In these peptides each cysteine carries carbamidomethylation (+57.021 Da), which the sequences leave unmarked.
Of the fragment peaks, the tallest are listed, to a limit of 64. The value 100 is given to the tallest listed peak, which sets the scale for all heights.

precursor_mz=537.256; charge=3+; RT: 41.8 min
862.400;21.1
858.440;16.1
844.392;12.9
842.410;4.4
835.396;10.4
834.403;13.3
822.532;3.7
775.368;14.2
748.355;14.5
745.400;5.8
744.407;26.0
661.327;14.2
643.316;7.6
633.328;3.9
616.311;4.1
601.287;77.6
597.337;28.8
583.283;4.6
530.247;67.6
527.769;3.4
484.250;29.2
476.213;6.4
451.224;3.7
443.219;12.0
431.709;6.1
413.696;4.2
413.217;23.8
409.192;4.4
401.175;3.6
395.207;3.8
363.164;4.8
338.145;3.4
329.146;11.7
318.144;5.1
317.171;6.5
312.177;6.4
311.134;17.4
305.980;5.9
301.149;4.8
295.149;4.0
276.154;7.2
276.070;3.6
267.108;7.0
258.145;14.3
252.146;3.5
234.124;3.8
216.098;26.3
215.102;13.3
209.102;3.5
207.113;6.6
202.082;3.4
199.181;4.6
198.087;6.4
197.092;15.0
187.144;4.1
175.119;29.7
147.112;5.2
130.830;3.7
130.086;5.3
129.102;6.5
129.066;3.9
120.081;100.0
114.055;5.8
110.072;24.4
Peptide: EDRFLNSFASMHR (prob. 0.99)
Mods: none
Calculated mass: 1608.7467 Da
Bond coverage: 9 of 12
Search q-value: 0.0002
Source protein: NADH dehydrogenase [ubiquinone] 1 alpha subcomplex subunit 9, mitochondrial (NDUFA9, Q16795)
Taxon: Homo sapiens
Observed mass: 1608.746 Da
Fragment ions: 120.081 (immonium F), 601.287 (y5+), 530.247 (y4+), 175.119 (y1+), 110.072 (immonium H), 862.400 (b7+), 748.355 (y6+), 775.368 (b6+), 661.327 (b5+), 844.392 (b7-H2O+), 443.219 (y3+), 835.396 (y7+), 643.316 (b5-H2O+), 312.177 (y2+), 431.709 (b7++), 301.149 (y5++), 583.283 (y5-H2O+), 409.192 (y7-H2O++), 295.149 (y2-NH3+), 401.175 (b3+), 202.082 (int NS)

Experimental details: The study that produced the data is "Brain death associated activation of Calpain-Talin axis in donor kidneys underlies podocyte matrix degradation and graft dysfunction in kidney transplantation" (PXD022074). This sample is of Homo sapiens origin. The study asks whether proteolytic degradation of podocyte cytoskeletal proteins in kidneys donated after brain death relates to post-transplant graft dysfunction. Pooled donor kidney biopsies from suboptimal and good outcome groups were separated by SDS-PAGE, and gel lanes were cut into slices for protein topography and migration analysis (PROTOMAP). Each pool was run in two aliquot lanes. Sample conditions: run type: fraction series; material: kidney cortex biopsy, pooled; fraction: gel slice 16. Peptides were produced with trypsin as the protease. MS instrument: Q Exactive HF.